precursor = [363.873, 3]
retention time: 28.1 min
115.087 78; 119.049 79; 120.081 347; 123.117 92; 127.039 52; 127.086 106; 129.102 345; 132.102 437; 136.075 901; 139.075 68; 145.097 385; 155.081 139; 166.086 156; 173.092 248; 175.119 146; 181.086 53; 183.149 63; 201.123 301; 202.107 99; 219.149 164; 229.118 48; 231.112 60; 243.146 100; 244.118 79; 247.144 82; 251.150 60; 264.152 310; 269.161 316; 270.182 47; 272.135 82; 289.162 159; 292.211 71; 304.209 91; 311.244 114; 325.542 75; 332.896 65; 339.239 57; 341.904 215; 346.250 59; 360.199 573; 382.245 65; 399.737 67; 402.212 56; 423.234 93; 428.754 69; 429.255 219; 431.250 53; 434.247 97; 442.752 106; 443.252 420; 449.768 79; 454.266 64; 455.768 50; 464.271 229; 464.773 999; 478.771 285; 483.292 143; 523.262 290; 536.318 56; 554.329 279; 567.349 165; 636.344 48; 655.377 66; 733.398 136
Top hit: DLKPLYANR
Certainty: very high
Calculated mass: 1088.5978 Da
Explained intensity: 27%
Bond coverage: 7 of 8
From protein: Transmembrane protein 255A (TMEM255A, Q5JRV8)
Protein positions: 119-127
Protein's organism: Homo sapiens
Measured neutral mass: 1088.597 Da
Order taken from the database: D1-L2
Matched peaks: 175.119 -> y1 | 289.162 -> y2 | 360.199 -> y3 | 523.262 -> y4 | 636.344 -> y5 | 733.398 -> y6 | 431.250 -> y7 2+ | 229.118 -> b2 | 454.266 -> b4 | 567.349 -> b5 | 272.135 -> y2-NH3 | 201.123 -> a2 | 339.239 -> int(LKP) | 136.075 -> immonium Y

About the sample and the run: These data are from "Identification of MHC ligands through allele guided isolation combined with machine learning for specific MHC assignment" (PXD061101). The biological material was derived from Homo sapiens. W6/32 immunoprecipitation of MHC class I from CHAPS lysates, TFA elution, split onto C18 Sep-Pak with 5/20/35/50% ACN or sequential elution, C18 desalting; nanoLC (EASY-nLC 1200, C18-AQ, 44 min) on Orbitrap Exploris 480 / Q Exactive, DDA. The sample: strain: LP-1; material: cell line MHC class I immunopeptides; extract: sequential acetonitrile elution (mix). Prep note: protease digestion skipped. Fragmentation by HCD.